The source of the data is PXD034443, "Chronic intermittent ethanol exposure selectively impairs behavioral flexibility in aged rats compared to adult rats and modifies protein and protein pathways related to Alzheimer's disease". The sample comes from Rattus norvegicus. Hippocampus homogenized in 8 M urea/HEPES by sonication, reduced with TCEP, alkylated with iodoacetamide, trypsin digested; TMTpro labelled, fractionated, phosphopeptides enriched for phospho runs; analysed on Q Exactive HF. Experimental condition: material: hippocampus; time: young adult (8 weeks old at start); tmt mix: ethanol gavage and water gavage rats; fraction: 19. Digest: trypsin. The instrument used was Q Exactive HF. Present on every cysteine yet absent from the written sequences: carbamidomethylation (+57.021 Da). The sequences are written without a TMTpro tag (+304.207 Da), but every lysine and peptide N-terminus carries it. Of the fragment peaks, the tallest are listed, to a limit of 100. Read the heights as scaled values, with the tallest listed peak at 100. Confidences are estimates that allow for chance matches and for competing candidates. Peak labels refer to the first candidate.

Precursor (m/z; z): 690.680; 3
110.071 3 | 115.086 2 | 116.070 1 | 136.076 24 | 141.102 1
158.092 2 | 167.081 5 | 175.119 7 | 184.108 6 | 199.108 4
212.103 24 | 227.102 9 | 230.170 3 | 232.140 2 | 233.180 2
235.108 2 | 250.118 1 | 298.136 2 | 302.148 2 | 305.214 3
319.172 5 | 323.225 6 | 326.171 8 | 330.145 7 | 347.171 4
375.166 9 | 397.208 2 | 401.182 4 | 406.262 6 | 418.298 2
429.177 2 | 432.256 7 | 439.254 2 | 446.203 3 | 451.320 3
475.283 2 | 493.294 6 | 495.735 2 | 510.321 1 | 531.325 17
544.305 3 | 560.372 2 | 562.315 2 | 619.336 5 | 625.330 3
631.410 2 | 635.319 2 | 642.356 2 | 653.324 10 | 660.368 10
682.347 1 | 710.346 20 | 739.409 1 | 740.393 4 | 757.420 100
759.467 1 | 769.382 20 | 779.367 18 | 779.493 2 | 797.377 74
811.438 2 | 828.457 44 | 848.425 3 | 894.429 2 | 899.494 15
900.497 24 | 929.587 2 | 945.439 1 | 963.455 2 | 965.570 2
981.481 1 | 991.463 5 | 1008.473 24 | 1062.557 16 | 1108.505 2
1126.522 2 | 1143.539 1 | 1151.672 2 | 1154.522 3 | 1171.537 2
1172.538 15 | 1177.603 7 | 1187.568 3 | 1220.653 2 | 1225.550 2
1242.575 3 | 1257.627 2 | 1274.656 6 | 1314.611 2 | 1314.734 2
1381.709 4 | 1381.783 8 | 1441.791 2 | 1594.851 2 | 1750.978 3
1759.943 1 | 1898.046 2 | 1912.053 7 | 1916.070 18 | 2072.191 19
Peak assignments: 175.119: y1+ +R, 232.140: y2+ +G, 319.172: y3+ +S, 432.256: y4+ +I, 531.325: y5+ +V, 660.368: y6+ +E, 757.420: y7+ +P, 828.457: y8+ +A, 899.494: y9+ +A, 1062.557: y10+ +Y, 406.262: b1+ +T, 493.294: b2+ +S, 653.324: b3+ +C, 710.346: b4+ +G, 797.377: b5+ +S, 894.429: b6+ +P, 1008.473: b7+ +N, 1171.537: b8+ +Y, 1242.575: b9+ +A, 158.092: y1-NH3+, 302.148: y3-NH3+, 642.356: y6-H2O+, 739.409: y7-H2O+, 740.393: y7-NH3+, 811.438: y8-NH3+, 475.283: b2-H2O+, 635.319: b3-H2O+, 779.367: b5-H2O+, 1225.550: b9-NH3+, 625.330: a3+, 682.347: a4+, 769.382: a5+, 1143.539: a8+, 184.108: internal PN-CO, 199.108: internal PE-CO, 212.103: internal PN, 227.102: internal PE, 235.108: internal YA, 326.171: internal PEV, 375.166: internal PNY, 397.208: internal APEV, 439.254: internal PEVI, 446.203: internal PNYA, 136.076: immonium Y, 305.214: intact tag
Candidates:
1. TSCGSPNYAAPEVISGR (prob. 0.99)
PTMs: only the fixed ones; Formula: C81[13C]7H141N23[15N]2O30S; Theoretical neutral mass: 2069.0172 Da; Explained intensity: 70%; Bonds covered: 16 of 16; Measured neutral mass: 2069.018 Da; Order not shown by the fragments: none